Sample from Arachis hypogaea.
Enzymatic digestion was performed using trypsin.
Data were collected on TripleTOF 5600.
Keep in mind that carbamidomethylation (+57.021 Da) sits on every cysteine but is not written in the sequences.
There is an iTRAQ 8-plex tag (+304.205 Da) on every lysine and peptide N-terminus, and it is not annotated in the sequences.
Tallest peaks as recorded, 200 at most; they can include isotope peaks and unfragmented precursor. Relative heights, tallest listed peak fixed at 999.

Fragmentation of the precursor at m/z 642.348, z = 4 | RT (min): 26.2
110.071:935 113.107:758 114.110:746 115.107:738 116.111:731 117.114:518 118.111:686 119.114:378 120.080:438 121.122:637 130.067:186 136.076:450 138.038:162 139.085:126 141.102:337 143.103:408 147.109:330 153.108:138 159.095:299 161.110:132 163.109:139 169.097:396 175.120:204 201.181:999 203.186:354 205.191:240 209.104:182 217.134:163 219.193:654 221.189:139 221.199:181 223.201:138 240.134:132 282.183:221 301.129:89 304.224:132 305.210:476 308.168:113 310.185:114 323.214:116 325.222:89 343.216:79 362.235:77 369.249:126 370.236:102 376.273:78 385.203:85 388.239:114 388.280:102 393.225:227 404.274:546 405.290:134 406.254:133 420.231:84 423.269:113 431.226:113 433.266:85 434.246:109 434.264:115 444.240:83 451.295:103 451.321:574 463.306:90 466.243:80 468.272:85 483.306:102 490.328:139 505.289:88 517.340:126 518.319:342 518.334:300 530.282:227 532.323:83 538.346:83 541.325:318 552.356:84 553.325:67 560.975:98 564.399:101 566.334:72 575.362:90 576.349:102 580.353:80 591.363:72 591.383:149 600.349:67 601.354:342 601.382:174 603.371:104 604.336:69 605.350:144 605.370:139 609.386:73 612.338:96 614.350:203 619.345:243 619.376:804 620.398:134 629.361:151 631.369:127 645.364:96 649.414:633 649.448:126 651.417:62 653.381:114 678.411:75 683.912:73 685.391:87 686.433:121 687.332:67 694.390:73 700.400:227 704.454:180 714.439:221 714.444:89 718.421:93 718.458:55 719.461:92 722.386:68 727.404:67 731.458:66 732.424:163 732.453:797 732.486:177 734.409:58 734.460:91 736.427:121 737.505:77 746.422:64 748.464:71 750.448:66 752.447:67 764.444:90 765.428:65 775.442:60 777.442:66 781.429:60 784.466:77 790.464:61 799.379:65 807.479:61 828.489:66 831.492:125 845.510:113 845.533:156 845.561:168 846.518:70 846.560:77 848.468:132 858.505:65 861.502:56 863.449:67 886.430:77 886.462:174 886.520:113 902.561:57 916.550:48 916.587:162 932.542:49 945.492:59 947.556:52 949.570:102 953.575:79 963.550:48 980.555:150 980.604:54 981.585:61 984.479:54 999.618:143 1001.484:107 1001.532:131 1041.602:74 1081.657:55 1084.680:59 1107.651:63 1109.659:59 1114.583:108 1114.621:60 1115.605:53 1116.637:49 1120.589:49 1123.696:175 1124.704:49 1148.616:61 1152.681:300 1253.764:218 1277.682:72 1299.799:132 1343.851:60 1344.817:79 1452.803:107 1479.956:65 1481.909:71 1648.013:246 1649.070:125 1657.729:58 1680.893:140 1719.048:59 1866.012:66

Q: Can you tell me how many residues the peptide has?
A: Length: 16 residues.

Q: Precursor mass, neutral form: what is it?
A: Taking the proton mass 1.00728 off the m/z and then multiplying by 4 gives 2565.363 Da.

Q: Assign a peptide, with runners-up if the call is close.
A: KSEQAHYLDWAVHAFR (confidence 0.99)

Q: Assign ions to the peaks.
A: 110.07 immonium H, 113.11 tag reporter, 114.11 tag reporter, 115.11 tag reporter, 116.11 tag reporter, 118.11 tag reporter, 121.12 tag reporter, 117.11 tag reporter, 305.21 whole tag, 136.08 immonium Y, 119.11 tag reporter, 541.33 b4++, 1152.68 b5, 530.28 y4, 393.23 y3, 700.40 y6, 175.12 y1, 886.46 y7, 629.36 y5, 1680.89 b9, 1114.58 y9, 1001.48 y8, 1452.80 b7, 560.98 b9+++, 645.36 b6++, 532.32 b4-H2O++, 953.58 b3, 737.51 b1, 1081.66 b4, 984.48 y8-NH3

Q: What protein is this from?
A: 5-methyltetrahydropteroyltriglutamate--homocysteine S-methyltransferase (Ahy_B06g084100, A0A444YR86), residues 655 to 670; it is shared, with other genes numbering 1.

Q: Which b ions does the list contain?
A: b1, b3, b4, b5, b6, b7 and b9.